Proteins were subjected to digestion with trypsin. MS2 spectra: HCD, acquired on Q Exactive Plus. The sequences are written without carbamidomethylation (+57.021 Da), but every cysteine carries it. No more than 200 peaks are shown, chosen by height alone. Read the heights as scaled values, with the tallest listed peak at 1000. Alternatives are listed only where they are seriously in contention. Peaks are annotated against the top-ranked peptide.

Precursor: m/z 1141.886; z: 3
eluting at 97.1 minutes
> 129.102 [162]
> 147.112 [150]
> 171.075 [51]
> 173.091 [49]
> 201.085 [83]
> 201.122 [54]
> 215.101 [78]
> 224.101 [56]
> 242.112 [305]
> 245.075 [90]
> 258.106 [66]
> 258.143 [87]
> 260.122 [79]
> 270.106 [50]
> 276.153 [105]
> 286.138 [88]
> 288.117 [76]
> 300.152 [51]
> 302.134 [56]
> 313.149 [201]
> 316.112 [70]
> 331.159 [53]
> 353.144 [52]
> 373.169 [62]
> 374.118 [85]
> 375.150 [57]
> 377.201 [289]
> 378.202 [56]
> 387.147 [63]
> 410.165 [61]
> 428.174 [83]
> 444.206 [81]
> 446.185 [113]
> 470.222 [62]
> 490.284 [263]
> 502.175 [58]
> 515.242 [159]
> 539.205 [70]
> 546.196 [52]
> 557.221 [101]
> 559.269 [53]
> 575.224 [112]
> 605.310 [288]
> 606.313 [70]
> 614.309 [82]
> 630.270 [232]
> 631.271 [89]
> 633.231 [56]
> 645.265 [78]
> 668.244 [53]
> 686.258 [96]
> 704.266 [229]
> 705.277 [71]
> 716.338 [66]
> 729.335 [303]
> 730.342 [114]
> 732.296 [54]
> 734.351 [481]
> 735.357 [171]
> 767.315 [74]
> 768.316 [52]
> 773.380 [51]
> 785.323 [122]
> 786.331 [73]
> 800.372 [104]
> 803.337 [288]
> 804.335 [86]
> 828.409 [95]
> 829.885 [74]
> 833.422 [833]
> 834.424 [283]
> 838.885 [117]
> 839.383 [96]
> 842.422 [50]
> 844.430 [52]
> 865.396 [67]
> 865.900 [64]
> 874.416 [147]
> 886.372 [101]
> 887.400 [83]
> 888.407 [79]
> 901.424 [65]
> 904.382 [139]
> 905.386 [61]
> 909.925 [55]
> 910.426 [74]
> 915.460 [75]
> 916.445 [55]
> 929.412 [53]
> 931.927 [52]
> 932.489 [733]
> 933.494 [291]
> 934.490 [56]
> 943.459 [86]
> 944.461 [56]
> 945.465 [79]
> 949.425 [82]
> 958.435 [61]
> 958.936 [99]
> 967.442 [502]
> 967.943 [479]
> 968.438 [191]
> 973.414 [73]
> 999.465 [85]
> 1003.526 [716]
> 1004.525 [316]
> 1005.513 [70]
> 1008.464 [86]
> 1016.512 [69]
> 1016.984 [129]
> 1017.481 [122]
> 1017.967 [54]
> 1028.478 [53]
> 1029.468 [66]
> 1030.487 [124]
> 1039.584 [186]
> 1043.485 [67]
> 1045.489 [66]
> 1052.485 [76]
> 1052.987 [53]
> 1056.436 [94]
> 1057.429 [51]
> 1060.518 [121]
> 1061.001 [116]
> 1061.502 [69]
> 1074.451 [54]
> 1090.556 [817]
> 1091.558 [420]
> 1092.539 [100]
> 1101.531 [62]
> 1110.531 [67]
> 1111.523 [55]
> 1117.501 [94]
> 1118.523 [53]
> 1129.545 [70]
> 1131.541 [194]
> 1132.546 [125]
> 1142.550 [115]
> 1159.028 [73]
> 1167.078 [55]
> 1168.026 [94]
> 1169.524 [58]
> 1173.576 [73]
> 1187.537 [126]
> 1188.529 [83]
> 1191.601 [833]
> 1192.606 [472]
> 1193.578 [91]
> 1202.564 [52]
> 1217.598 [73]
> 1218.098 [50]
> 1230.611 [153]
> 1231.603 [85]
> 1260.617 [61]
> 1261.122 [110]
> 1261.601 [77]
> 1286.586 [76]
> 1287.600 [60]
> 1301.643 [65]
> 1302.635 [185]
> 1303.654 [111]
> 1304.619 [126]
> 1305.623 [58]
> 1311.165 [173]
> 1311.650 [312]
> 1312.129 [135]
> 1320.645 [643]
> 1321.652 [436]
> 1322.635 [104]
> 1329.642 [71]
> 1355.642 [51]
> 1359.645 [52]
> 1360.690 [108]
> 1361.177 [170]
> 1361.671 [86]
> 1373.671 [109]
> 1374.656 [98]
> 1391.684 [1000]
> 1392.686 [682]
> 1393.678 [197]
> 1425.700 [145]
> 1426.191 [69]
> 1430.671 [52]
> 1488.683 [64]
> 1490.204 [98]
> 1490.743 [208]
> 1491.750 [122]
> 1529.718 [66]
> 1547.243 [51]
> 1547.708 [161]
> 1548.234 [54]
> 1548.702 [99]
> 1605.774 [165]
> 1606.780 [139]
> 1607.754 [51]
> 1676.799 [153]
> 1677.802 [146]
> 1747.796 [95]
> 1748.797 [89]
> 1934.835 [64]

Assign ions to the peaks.
y1: 147.11
y2: 276.15
y3: 377.20
y4: 490.28
y5: 605.31
y6: 734.35
y7: 833.42
y8: 932.49
y9: 1003.53
y10: 1090.56
y11: 1191.60
y12: 1320.65
y13: 1391.68
y14: 1490.74
y15: 1605.77
y20^2: 1060.52
y24^2: 1260.62
y26^2: 1360.69
y29^2: 1547.24
b3: 260.12
b4: 331.16
b5: 446.19
b6: 575.22
b7: 704.27
b8: 803.34
b9: 904.38
b13: 1304.62
b16^2: 838.89
b17: 1747.80
b17^2: 874.42
b18^2: 909.93
b19^2: 967.44
b20^2: 1016.98
b21^2: 1052.49
y1-H2O: 129.10
y2-H2O: 258.14
y6-H2O: 716.34
y8-NH3: 915.46
y12-H2O: 1302.64
y13-H2O: 1373.67
y13-NH3: 1374.66
y21-NH3^2: 1101.53
b3-H2O: 242.11
b4-H2O: 313.15
b5-H2O: 428.17
b6-H2O: 557.22
b7-H2O: 686.26
b8-H2O: 785.32
b9-H2O: 886.37
b10-H2O: 973.41
b11-H2O: 1074.45
b12-H2O: 1187.54
b15-H2O: 1529.72
b16-H2O^2: 829.89
b17-H2O^2: 865.40
b18-NH3^2: 901.42
b19-H2O^2: 958.44
b19-NH3^2: 958.94
b20-NH3^2: 1008.46
b21-H2O^2: 1043.49
b23-NH3^2: 1159.03
int(TA): 173.09
int(EA): 201.09
int(VT): 201.12
int(DV): 215.10
int(DE): 245.08
int(AAD): 258.11
int(TAD-H2O): 270.11
int(ADV): 286.14
int(TAD): 288.12
int(VAE): 300.15
int(AET): 302.13
int(ADE): 316.11
int(KDE): 373.17
int(DEE): 374.12
int(STAD): 375.15
int(DEAA): 387.15
int(KDEA): 444.21
y3 13C: 378.20
y5 13C: 606.31
y6 13C: 735.36
b8-H2O 13C: 786.33
b8 13C: 804.34
y7 13C: 834.42
b16^2 13C: 839.38
b17-H2O^2 13C: 865.90
b9 13C: 905.39
b18^2 13C: 910.43
y8 13C: 933.49
y8 13C2: 934.49
b19^2 13C: 967.94
b19^2 13C2: 968.44
y9 13C: 1004.53
b20^2 13C: 1017.48
b21^2 13C: 1052.99
y10 13C: 1091.56
y11 13C: 1192.61
y24^2 13C: 1261.12
b13 13C: 1305.62
y12 13C: 1321.65
y13 13C: 1392.69
y13 13C2: 1393.68
y14 13C: 1491.75
y15 13C: 1606.78
b17 13C: 1748.80

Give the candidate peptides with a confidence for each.
ASTADEEVTSTIVKDEAADVAETSAVVEDLTEK
Estimated confidence: 0.99
Close rivals: none

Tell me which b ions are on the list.
b3, b4, b5, b6, b7, b8, b9, b13, b16, b17, b18, b19, b20 and b21.

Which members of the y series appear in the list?
y1, y2, y3, y4, y5, y6, y7, y8, y9, y10, y11, y12, y13, y14, y15, y20, y24, y26 and y29.

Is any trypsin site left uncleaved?
Number missed: 1, directly after K14.

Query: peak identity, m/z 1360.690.
The ion y26^2 accounts for m/z 1360.690: the last 26 residues (VTSTIVKDEAADVAETSAVVEDLTEK), charge 2+.